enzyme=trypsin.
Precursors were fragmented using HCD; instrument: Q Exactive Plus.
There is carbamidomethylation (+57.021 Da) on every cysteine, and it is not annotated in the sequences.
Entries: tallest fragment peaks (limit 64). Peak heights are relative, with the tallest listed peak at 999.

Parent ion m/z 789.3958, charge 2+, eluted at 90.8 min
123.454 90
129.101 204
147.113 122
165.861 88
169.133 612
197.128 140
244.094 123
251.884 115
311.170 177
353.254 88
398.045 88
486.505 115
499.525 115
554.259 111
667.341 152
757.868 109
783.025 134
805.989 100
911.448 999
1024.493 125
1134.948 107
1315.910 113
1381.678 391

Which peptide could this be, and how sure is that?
{"PVNENIPFEDYLK": "very strong, 99%"}

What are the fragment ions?
147.113	y1
1381.678	y11
197.128	b2
311.170	b3
554.259	b5
667.341	b6
129.101	y1-H2O
169.133	a2
244.094	internal NE